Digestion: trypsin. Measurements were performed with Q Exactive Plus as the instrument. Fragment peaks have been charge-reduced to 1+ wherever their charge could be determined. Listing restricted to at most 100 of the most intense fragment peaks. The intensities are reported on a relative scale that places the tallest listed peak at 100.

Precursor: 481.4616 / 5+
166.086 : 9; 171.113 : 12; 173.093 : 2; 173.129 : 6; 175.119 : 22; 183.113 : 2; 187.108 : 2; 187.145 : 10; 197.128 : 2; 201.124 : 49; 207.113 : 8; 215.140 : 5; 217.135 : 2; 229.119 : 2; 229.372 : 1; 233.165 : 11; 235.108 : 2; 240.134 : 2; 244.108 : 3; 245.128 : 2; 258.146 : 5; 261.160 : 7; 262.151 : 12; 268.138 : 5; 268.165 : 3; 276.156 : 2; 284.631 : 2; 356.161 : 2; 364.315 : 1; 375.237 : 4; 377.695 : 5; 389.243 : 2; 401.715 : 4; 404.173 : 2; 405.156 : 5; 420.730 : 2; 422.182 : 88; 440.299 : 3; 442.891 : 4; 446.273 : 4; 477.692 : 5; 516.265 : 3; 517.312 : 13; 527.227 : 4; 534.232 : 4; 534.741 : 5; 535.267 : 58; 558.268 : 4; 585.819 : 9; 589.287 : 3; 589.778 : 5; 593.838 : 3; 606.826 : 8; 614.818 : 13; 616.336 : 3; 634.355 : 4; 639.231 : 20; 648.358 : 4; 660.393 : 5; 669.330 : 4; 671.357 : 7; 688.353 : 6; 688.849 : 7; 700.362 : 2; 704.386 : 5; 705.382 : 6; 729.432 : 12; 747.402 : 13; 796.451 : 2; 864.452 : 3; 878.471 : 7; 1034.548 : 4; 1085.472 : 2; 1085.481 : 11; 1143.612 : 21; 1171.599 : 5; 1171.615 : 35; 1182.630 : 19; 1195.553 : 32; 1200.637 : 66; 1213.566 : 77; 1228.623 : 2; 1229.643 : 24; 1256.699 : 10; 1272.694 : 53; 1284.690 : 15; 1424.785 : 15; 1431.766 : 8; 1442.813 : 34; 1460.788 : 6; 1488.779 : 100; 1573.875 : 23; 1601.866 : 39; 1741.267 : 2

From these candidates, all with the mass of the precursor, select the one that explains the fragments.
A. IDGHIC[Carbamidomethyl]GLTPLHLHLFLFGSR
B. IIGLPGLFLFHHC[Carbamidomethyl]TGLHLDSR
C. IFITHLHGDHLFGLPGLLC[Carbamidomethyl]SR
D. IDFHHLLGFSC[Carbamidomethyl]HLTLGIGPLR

Option C.

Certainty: 99%
Ion assignments:
ion	m/z
b13	1488.779
y3	422.182
y4	535.267
b14	1601.866
a14	1573.875
y1	175.119
a10	1143.612
b11	1284.690
y2	262.151
a2	233.165
a11	1256.699
b12	1431.766
b2	261.160
b16++	878.471
a13	1460.788
y6-NH3	688.353
y6	705.382
y4++	268.138
y3-NH3	405.156
b10	1171.599
y7++	401.715
y5	648.358
b9	1034.548
internal GLP	268.165
y3-H2O	404.173
y2-NH3	245.128